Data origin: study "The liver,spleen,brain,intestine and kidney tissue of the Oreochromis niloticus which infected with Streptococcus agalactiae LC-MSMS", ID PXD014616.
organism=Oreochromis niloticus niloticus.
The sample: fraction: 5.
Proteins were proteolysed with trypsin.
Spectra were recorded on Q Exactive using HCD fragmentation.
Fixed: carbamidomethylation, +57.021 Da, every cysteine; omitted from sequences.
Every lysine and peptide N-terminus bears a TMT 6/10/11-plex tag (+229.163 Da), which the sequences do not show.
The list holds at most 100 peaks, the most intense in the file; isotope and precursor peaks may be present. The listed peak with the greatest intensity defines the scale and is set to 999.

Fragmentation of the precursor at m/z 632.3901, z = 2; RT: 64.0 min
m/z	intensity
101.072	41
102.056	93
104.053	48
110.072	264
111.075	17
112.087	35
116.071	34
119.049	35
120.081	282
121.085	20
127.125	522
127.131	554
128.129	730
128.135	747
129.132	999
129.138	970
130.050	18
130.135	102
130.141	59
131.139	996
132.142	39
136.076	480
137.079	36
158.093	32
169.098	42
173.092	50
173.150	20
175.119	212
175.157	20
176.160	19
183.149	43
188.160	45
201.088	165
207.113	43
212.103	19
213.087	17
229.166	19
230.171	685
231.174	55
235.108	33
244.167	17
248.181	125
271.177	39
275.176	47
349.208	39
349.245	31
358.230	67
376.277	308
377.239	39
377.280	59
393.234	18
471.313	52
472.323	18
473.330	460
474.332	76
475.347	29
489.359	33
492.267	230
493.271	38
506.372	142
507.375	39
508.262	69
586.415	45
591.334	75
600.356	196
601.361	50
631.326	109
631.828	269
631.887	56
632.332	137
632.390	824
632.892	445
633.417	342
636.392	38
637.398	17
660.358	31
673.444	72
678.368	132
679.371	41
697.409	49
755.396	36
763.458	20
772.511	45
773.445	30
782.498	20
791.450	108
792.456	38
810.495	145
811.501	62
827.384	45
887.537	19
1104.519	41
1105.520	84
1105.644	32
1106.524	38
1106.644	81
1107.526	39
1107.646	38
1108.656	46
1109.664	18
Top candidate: FDVSLPK
Reliability: firm
Also possible: n/a
Chemical formula: C54[13C]8H100N10[15N]2O15 | Theoretical neutral mass: 1262.7640 Da | Precursor error: +1.3 ppm | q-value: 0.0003
Fragment annotation: {"120.081": "imm. F", "121.085": "imm. F isotope", "127.125": "reporter", "127.131": "reporter", "128.129": "reporter", "128.135": "reporter", "129.132": "reporter", "129.138": "reporter", "130.135": "reporter", "130.141": "reporter", "131.139": "reporter", "132.142": "reporter isotope", "230.171": "cleaved tag", "231.174": "cleaved tag isotope", "349.245": "a1", "376.277": "y1", "377.239": "b1", "377.280": "y1 isotope", "473.330": "y2", "474.332": "y2 isotope", "492.267": "b2", "493.271": "b2 isotope", "586.415": "y3", "591.334": "b3", "632.390": "prec^2+", "632.892": "prec^2+ isotope", "660.358": "b4-H2O", "673.444": "y4", "678.368": "b4", "679.371": "b4 isotope", "763.458": "a5", "772.511": "y5", "773.445": "b5-H2O", "791.450": "b5", "792.456": "b5 isotope", "887.537": "y6"}